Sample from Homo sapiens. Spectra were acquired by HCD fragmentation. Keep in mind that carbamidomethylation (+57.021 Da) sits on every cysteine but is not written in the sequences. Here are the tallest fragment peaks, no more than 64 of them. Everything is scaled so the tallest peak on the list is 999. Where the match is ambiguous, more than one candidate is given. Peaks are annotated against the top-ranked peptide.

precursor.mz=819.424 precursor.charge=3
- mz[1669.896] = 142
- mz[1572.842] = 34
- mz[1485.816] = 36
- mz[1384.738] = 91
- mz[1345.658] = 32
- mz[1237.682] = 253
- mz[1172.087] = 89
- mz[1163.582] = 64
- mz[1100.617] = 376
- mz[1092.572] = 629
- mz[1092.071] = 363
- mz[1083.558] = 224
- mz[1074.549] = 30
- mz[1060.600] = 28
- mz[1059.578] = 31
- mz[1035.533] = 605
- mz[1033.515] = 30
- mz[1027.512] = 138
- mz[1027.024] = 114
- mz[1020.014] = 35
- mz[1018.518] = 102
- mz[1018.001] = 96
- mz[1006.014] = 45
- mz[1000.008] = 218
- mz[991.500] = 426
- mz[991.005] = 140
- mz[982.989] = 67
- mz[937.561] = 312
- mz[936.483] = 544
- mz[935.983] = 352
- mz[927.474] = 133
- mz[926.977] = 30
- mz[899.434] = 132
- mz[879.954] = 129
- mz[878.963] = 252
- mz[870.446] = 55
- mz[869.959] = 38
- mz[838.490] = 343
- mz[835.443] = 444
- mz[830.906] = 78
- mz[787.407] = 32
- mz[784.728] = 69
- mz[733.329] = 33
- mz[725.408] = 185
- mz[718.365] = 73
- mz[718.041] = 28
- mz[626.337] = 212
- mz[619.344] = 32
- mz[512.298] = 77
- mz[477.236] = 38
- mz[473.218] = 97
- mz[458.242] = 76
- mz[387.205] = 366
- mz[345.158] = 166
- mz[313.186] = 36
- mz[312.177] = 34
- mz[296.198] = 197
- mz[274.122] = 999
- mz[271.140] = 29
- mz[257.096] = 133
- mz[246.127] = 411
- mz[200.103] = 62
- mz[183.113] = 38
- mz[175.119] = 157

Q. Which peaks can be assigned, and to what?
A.
ion	m/z
y1 +R	175.119
y2 +H	312.177
y4 +SL	512.298
y5 +N	626.337
y6 +V	725.408
y7 +L	838.490
y8 +V	937.561
y9 +Y	1100.617
y10 +H	1237.682
y10^2	619.344
y11 +F	1384.738
y12 +T	1485.816
y13 +S	1572.842
y14 +P	1669.896
y14^2	835.443
y15^2 +S	878.963
y16^2 +N	935.983
y17^2 +Q	1000.008
y18^2 +A	1035.533
y19^2 +L	1092.071
y20^2 +C	1172.087
b2 +IC	274.122
b3 +L	387.205
b4 +A	458.242
y15-H2O^2	869.959
y15-NH3^2	870.446
y16-H2O^2	926.977
y16-NH3^2	927.474
y17-H2O^2	991.005
y17-NH3^2	991.500
y18-NH3^2	1027.024
y19-NH3^2	1083.558
y20-NH3^2	1163.582
a2	246.127
internal AQ	200.103
internal LAQ	313.186
internal CLA	345.158
internal CLAQ	473.218
internal PSTFHY	733.329
y16^2 M+1	936.483
y19^2 M+1	1092.572

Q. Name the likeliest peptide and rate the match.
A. ICLAQNSPSTFHYVLVNSLHR (secure, 99%)

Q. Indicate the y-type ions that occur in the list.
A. y1, y2, y4, y5, y6, y7, y8, y9, y10, y11, y12, y13, y14, y15, y16, y17, y18, y19 and y20.

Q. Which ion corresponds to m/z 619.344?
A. m/z: 619.344 | Ion: y10^2 | Description: the last 10 residues (HYVLVNSLHR), charge 2+